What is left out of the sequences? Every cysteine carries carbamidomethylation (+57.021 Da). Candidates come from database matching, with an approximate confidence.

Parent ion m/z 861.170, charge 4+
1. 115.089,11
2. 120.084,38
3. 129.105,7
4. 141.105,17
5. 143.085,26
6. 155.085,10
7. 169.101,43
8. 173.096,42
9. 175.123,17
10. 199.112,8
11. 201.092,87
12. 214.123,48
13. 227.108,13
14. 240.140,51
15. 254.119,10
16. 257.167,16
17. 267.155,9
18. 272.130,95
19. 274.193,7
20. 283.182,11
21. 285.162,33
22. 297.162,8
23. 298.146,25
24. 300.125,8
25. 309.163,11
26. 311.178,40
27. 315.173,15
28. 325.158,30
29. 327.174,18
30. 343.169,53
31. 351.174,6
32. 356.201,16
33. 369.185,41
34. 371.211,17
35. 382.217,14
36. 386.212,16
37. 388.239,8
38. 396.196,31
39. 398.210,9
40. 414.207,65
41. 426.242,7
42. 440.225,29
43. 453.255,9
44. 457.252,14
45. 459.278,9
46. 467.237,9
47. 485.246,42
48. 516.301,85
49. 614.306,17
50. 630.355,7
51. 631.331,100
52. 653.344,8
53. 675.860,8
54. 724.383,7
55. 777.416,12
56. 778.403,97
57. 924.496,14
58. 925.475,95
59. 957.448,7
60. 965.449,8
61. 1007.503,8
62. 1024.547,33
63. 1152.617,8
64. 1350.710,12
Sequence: AAPAEPCAGQGVWNQTEPEPAATSLLSLCFLR (0.50)
Peak identities: 398.210 (y6++) | 777.416 (y6-H2O) | 778.403 (y6-NH3) | 120.084 (immonium F)

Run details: Source organism: Homo sapiens. Precursor fragmentation: HCD.